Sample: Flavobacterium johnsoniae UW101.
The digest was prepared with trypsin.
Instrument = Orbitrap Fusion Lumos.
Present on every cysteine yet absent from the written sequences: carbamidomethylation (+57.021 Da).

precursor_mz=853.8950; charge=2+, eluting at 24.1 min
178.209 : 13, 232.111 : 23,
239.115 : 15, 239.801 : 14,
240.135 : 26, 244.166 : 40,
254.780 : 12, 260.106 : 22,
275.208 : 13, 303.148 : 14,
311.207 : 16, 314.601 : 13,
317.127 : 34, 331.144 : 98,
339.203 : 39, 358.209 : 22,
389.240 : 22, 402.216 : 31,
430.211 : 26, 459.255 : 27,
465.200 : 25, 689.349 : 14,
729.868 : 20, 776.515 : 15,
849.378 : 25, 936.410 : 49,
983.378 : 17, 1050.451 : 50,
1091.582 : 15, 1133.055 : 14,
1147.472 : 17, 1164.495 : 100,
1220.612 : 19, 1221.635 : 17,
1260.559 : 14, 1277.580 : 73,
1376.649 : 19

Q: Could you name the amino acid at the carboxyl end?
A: The residue is lysine (K).

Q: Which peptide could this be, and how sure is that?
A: IGCVINNSCTETNPK 99%

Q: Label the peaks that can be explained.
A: internal-CV-CO at 232.111; y(2) at 244.166; internal-CV at 260.106; a(3) at 303.148; internal-GCV at 317.127; b(3) at 331.144; y(3) at 358.209; a(4) at 402.216; b(4) at 430.211; y(4) at 459.255; y(6) at 689.349; y(7) at 849.378; y(8) at 936.410; y(9) at 1050.451; y(10)-NH3 at 1147.472; y(10) at 1164.495; y(11)-NH3 at 1260.559; y(11) at 1277.580; y(12) at 1376.649